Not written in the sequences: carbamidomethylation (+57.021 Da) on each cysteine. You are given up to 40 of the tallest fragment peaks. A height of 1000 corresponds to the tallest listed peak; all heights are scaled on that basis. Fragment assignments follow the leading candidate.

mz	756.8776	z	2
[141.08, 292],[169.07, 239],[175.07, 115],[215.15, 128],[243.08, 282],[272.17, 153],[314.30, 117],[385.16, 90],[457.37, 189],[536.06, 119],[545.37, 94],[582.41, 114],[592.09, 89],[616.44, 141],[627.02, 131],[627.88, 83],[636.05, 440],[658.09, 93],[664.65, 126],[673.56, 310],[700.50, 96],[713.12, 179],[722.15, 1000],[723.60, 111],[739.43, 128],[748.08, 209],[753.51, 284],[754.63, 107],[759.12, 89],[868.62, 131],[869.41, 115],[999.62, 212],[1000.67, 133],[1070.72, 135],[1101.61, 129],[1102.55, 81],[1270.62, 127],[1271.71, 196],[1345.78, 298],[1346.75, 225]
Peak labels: 175.07 (y1 +R), 545.37 (y4 +LKE), 616.44 (y5 +A), 753.51 (y6 +H), 868.62 (y7 +D), 999.62 (y8 +M), 1070.72 (y9 +A), 536.06 (y9++), 1270.62 (y11 +AE), 636.05 (y11++), 700.50 (y12++ +E), 243.08 (b2 +LE), 314.30 (b3 +A), 215.15 (a2), 748.08 (precursor-H2O++), 754.63 (y6 isotope), 1000.67 (y8 isotope)
Assignment: LEAEAMDHALKER, confident, 99%
Monoisotopic mass: 1511.7402 Da; Explained intensity: 39%; Cleavages seen: 10 of 12; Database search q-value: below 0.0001

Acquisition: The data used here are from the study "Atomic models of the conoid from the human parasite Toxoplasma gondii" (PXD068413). Taxonomy: Toxoplasma gondii. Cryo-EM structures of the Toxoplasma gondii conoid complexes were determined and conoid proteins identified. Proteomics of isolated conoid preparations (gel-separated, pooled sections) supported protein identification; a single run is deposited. The proteins were cleaved with trypsin. The mass spectrometer used for acquisition was Orbitrap Eclipse. Fragment tolerance: 0.5 m/z.